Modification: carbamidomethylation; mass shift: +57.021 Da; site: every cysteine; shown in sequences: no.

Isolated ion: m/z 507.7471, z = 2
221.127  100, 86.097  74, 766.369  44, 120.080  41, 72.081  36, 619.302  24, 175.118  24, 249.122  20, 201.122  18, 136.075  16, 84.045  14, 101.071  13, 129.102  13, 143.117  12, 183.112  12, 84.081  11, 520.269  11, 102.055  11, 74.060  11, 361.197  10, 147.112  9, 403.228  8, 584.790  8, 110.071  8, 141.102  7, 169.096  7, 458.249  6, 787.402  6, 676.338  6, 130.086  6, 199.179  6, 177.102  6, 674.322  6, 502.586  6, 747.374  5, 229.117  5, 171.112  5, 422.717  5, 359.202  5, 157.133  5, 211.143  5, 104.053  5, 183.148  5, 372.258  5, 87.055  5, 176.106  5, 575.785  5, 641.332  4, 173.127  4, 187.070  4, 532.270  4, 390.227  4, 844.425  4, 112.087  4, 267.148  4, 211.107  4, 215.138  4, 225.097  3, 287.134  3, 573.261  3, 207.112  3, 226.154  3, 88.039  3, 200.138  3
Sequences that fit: {"TFFSEVER": "confident"}
Molecular formula: C46H67N11O15; Monoisotopic mass: 1013.4818 Da; Explained intensity: 50%; Cleavages seen: 5 of 7; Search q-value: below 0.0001; Protein match: Proliferation-associated 2G4, a (PA2G4, A0A671WCM6); Protein's organism: Sparus aurata
Explained peaks: [(72.08, "V immonium"), (74.06, "a1"), (84.05, "E-H2O immonium"), (102.06, "E immonium"), (112.09, "R-NH3 immonium"), (120.08, "F immonium"), (175.12, "y1"), (201.12, "EV-CO internal"), (211.11, "EV-H2O internal"), (221.13, "a2"), (229.12, "EV internal"), (249.12, "b2"), (287.13, "y2-NH3"), (403.23, "y3"), (532.27, "y4"), (619.30, "y5"), (766.37, "y6")]

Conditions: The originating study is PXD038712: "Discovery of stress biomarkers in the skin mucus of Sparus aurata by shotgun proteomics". The biological material was derived from Sparus aurata. The sample: material: skin mucus; treatment: hypoxia. enzyme=trypsin. Instrument of acquisition: Q Exactive.